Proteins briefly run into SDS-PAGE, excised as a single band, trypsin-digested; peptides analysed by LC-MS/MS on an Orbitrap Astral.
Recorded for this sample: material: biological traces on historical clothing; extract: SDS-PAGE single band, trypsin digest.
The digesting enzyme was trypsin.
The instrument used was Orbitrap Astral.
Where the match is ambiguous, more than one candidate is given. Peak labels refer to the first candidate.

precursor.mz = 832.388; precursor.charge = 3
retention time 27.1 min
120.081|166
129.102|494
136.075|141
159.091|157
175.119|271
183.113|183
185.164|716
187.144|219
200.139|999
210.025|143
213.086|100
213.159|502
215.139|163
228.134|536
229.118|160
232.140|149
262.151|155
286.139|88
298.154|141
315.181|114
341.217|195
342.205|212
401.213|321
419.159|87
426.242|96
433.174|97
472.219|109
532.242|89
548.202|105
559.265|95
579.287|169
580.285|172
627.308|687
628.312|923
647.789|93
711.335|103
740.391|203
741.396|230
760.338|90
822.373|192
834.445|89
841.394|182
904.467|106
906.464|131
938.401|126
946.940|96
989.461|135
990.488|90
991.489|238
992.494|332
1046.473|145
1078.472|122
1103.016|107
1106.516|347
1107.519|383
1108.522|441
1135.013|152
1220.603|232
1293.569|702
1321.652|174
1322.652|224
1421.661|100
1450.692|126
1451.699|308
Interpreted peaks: 175.119 y1 | 232.140 y2 | 579.287 y5 | 822.373 y7 | 1293.569 y12 | 1421.661 y13 | 711.335 y13^2 | 946.940 y17^2 | 228.134 b2 | 341.217 b3 | 200.139 a2 | 286.139 internal-GVE | 419.159 internal-DM(ox)GV | 433.174 internal-LDM(ox)G | 472.219 internal-GVEW | 120.081 immonium F | 159.091 immonium W
Best candidate: NLLDM(ox)GVEWKPTSADNEAFEGR
Reliability: 90%
Chemical formula: C107H163N29O38S; Calculated mass: 2494.1435 Da; Observed mass: 2494.142 Da; Order taken from the database: N1-L2, D4-M5, G6-W9, P11-D15, N16-E17, A18-E20
Looks chimeric with: LVETLDSYIPEPER (2+, m/z 830.92): 213.159 b2 | 401.213 y3 | 627.308 y5 | 740.391 y6 | 990.488 y8